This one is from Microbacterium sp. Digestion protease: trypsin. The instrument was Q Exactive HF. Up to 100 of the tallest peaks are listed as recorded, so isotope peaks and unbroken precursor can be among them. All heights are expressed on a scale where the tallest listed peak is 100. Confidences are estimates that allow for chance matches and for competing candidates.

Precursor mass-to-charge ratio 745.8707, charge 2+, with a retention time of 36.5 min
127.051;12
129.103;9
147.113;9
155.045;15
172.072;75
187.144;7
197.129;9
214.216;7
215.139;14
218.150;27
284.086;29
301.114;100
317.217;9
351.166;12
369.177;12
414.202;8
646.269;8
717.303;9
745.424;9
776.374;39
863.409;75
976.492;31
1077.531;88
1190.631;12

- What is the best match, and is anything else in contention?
  GNEITLSGDTDAVAK (0.99)

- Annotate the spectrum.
  301.11 b3
1077.53 y11
863.41 y9
172.07 b2
776.37 y8
976.49 y10
284.09 b3-NH3
218.15 y2
155.05 b2-NH3
215.14 internal-IT
1190.63 y12
197.13 internal-IT-H2O
147.11 y1
317.22 y3
129.10 y1-H2O
414.20 b4
187.14 internal-IT-CO

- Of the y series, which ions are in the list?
  y1, y2, y3, y8, y9, y10, y11 and y12.

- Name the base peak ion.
  You are looking at b3 at m/z 301.114, which corresponds to the first 3 residues (GNE), charge 1+.

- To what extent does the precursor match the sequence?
  Taking 745.8703 as the calculated m/z, the error equals +0.6 ppm.